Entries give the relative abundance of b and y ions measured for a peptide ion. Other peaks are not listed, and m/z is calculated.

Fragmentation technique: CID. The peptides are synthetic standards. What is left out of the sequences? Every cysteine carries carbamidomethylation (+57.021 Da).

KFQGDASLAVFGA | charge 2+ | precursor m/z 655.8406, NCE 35
276.171;4 = b2,294.145;29 = y3,324.161;1 = b6^2,393.213;9 = y4,404.229;4 = b3,424.219;3 = b8^2,459.738;5 = b9^2,461.251;2 = b4,464.250;7 = y5,509.272;30 = b10^2
576.278;18 = b5,577.334;7 = y6,582.806;49 = b11^2,611.317;100 = b12^2,647.315;27 = b6,664.366;3 = y7,734.347;6 = b7,735.404;5 = y8,847.431;14 = b8,850.430;2 = y9
907.452;7 = y10,918.468;26 = b9,1017.536;87 = b10,1035.510;3 = y11,1164.605;5 = b11

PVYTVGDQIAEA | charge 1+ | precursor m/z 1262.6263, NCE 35
461.239;2 = b4,531.277;2 = y5,560.308;9 = b5,617.329;4 = b6,646.304;3 = y6,703.326;3 = y7,732.356;28 = b7,802.394;10 = y8,860.415;26 = b8,903.442;9 = y9
973.499;85 = b9,1044.536;41 = b10,1066.505;14 = y10,1165.573;2 = y11,1173.579;100 = b11

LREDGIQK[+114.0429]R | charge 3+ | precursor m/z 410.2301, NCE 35
175.119;7 = y1,209.132;2 = y2^2,270.192;4 = b2,273.161;20 = y3^2,286.145;3 = b5^2,329.703;39 = y4^2,342.687;17 = b6^2,358.214;11 = y5^2,399.235;6 = b3,417.257;50 = y2
480.249;1 = y7^2,514.262;16 = b4,527.786;5 = b8^2,545.315;100 = y3,558.299;23 = y8^2,571.283;44 = b5,684.367;28 = b6,812.426;1 = b7

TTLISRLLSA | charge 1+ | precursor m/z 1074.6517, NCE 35
316.187;5 = b3,403.255;2 = y4,429.271;10 = b4,516.303;3 = b5,559.356;8 = y5,646.388;16 = y6,672.404;100 = b6,759.472;11 = y7,785.488;27 = b7,872.556;17 = y8
898.572;38 = b8,973.604;15 = y9,985.604;81 = b9

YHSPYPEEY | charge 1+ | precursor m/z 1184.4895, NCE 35
388.162;4 = b3,485.214;1 = b4,537.219;87 = y4,648.278;20 = b5,700.282;18 = y5,797.335;100 = y6,874.373;7 = b7,884.367;65 = y7,1003.416;31 = b8,1021.426;7 = y8

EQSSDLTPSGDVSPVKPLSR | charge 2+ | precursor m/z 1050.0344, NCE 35
375.235;2 = y3,472.288;24 = y4,549.319;1 = y10^2,600.383;9 = y5,669.872;14 = y13^2,720.396;6 = y14^2,761.331;6 = b7,776.938;12 = y15^2,796.504;23 = y7,834.452;2 = y16^2
877.968;2 = y17^2,883.536;17 = y8,919.463;2 = b18^2,921.484;10 = y18^2,945.416;2 = b9,962.979;2 = b19^2,982.604;38 = y9,985.513;11 = y19^2,1002.437;2 = b10,1097.631;2 = y10
1117.464;6 = b11,1154.653;6 = y11,1216.533;3 = b12,1241.685;4 = y12,1303.565;2 = b13,1338.738;100 = y13,1439.785;16 = y14,1499.686;1 = b15,1552.869;10 = y15,1627.781;5 = b16
1667.896;1 = y16,1754.928;2 = y17,1924.950;1 = b19

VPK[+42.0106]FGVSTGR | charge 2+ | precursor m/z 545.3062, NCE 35
175.119;1 = y1,197.128;1 = b2,232.140;1 = y2,260.148;2 = y5^2,286.166;2 = b5^2,333.188;3 = y3,367.234;15 = b3,420.220;7 = y4,447.246;10 = y8^2,458.250;1 = b9^2
495.772;100 = y9^2,514.302;8 = b4,519.289;4 = y5,571.324;3 = b5,576.310;18 = y6,670.392;4 = b6,723.378;22 = y7,893.484;11 = y8,915.493;1 = b9,990.537;1 = y9